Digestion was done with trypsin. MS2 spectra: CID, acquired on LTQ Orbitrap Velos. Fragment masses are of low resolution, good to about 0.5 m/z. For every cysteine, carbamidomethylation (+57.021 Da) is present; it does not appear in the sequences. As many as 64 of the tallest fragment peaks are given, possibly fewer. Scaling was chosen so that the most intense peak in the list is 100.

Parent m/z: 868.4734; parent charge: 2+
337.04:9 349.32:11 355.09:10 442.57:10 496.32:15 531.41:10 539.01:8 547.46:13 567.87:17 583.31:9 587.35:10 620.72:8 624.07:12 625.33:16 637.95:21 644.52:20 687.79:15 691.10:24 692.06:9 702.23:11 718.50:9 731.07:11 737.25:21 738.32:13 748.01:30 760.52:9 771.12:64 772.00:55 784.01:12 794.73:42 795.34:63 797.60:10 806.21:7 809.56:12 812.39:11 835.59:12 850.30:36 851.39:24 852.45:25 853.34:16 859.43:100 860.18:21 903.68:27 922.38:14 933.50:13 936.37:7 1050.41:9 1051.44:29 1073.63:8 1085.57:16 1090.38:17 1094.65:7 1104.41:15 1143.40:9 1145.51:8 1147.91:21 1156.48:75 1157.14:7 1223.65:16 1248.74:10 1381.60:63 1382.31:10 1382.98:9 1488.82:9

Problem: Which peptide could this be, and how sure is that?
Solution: QIIPAQYAILESAYR (prob. 0.98)

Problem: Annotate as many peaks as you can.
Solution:
* 496.32 = y4
* 625.33 = y5
* 922.38 = y8
* 1085.57 = y9
* 1381.60 = y12
* 748.01 = y13++
* 355.09 = b3
* 1094.65 = b10-NH3
* 1223.65 = b11-NH3
* 859.43 = prec-H2O++

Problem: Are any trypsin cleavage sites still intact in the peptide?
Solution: There are none.